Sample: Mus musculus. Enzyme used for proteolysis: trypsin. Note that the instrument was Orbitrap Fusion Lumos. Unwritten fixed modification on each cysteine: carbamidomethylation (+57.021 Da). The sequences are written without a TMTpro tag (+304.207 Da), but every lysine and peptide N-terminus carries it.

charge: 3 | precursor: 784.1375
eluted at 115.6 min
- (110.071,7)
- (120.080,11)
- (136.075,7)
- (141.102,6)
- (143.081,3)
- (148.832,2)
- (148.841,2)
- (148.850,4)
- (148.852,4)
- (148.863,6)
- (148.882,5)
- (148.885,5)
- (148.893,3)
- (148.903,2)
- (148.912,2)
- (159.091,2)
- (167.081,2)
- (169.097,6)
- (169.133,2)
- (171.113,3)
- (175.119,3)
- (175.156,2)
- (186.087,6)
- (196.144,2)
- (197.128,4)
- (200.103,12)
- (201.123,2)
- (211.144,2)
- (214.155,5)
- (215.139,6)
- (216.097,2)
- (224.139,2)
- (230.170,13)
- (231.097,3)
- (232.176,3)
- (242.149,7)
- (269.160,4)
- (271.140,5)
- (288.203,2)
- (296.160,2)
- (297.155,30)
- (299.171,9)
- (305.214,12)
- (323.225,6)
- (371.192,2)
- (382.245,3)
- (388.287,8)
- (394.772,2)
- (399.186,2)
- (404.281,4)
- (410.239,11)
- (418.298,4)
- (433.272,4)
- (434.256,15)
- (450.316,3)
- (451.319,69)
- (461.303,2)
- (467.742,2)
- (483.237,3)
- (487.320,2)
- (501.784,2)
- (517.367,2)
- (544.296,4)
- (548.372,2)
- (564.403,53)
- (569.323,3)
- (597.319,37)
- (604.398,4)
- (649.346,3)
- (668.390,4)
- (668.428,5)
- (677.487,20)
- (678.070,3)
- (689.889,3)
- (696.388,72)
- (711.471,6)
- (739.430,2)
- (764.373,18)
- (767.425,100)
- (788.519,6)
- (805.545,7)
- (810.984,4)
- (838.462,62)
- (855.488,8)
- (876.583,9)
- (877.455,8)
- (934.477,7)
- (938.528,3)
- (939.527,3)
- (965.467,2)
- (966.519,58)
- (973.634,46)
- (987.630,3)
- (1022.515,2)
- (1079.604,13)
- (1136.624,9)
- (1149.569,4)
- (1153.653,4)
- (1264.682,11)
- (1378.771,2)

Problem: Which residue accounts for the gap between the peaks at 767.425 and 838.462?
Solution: Difference 71.037, in line with alanine (A) (residue mass 71.037).

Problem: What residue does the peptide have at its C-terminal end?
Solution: K, lysine.

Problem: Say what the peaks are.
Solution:
ion	m/z
y1	451.32
y2	564.40
y3	677.49
y4	805.55
y5	876.58
y6	973.63
y6(2+)	487.32
b1	434.26
b2	597.32
b3	696.39
b4	767.43
b5	838.46
b6	966.52
b7	1079.60
b8	1136.62
b9	1264.68
y4-NH3	788.52
a2	569.32
a3	668.39
a4	739.43
a6	938.53
int(PA-CO)	141.10
int(AA)	143.08
int(PA)	169.10
int(VA)	171.11
int(GQ)	186.09
int(AQ)	200.10
int(LP)	211.14
int(QL-CO)	214.16
int(QL)	242.15
int(AAQ)	271.14
int(PAQ)	297.16
int(QLG)	299.17
int(QLPA)	410.24
Y immonium	136.08
whole tag	305.21
a6 isotope	939.53

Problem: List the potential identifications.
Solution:
1) EYVAAQLGQLPAQLLK - 99%
Probable second peptide in the scan: QSEDLGSQFTEIFIK (3+, m/z 784.10): b3 649.35, y3 711.47, b4 764.37, b5 877.46, b6 934.48, b8 1149.57